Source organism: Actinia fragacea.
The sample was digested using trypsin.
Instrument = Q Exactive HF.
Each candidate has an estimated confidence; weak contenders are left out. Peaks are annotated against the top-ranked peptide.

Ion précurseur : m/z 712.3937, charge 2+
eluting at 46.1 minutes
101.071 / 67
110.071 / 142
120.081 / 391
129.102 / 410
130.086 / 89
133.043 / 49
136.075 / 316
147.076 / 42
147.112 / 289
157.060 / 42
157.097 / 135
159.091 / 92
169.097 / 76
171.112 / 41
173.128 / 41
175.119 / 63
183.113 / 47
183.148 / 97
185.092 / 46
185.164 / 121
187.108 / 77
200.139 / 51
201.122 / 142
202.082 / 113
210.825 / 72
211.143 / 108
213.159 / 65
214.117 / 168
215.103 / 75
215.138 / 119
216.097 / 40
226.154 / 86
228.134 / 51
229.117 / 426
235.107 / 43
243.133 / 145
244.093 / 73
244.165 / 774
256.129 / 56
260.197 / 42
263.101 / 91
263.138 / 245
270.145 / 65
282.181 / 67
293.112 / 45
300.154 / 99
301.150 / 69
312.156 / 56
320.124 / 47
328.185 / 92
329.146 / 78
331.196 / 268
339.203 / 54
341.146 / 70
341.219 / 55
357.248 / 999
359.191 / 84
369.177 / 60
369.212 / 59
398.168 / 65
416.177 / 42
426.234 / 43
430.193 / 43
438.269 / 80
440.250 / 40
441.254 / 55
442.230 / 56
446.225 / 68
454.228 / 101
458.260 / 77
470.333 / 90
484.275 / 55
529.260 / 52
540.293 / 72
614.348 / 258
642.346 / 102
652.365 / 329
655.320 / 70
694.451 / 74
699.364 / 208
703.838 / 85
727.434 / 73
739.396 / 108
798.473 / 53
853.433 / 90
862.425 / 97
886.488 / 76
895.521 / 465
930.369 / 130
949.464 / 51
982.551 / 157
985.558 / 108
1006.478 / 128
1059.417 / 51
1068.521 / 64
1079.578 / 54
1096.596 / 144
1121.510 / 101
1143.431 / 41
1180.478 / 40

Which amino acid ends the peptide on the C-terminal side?
K, that is, lysine.

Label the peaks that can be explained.
y1 at 147.11; y2 at 244.17; y3 at 359.19; y4 at 458.26; y6 at 614.35; y7 at 727.43; y8 at 798.47; y9 at 895.52; y10 at 982.55; y11 at 1096.60; b2 at 229.12; b3 at 328.19; b4 at 442.23; b5 at 529.26; y1-H2O at 129.10; y1-NH3 at 130.09; y2-H2O at 226.15; y4-H2O at 440.25; y11-NH3 at 1079.58; a2 at 201.12; internal SPA at 256.13; internal PAI at 282.18; internal VNS at 301.15; internal VDP at 312.16; internal DVN at 329.15; internal PAIG at 339.20; internal AIGV at 341.22; internal SPAI at 369.21; internal DVNS at 416.18; internal PAIGV at 438.27

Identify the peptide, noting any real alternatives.
IDVNSPAIGVVDPK
Confidence: secure, 99%

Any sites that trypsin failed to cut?
No missed sites.

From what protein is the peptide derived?
Calsequestrin (LOC116295963, A0A6P8I4Q8, Actinia tenebrosa), residues 338 to 351.

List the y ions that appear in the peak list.
y1, y2, y3, y4, y6, y7, y8, y9, y10 and y11.